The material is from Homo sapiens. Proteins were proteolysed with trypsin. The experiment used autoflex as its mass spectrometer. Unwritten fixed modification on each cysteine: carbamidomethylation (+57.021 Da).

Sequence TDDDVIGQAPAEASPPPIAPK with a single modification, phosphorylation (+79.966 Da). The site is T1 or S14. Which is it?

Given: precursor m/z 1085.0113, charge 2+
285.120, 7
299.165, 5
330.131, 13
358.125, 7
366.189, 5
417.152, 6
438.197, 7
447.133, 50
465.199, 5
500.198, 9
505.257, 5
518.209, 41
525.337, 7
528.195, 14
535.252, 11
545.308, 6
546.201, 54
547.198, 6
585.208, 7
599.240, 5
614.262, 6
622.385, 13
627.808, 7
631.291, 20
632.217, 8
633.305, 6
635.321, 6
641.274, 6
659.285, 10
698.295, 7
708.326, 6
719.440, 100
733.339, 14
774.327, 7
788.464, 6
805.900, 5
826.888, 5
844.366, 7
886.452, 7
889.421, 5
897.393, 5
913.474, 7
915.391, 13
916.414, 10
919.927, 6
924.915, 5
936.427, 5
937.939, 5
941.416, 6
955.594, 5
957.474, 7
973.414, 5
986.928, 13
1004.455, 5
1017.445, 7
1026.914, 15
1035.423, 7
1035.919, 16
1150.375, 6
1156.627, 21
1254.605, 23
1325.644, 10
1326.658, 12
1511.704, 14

The site that agrees with b4 at 447.133, b5 at 546.201 and y12 at 1254.605 is S14 and not T1. The position is S14, as in TDDDVIGQAPAEAS(ph)PPPIAPK.

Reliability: 0.99
Annotation:
m/z 330.131: internal-DDV
m/z 447.133: b4
m/z 518.209: a5
m/z 525.337: y5
m/z 528.195: b5-H2O
m/z 535.252: y10-NH3 2+
m/z 546.201: b5
m/z 622.385: y6
m/z 627.808: y12 2+
m/z 631.291: a6
m/z 641.274: b6-H2O
m/z 659.285: b6
m/z 698.295: b7-H2O
m/z 719.440: y7
m/z 788.464: y8-H3PO4
m/z 844.366: b8
m/z 897.393: b9-H2O
m/z 957.474: y9
m/z 1156.627: y12-H3PO4
m/z 1254.605: y12
m/z 1325.644: y13
m/z 1326.658: y13 isotope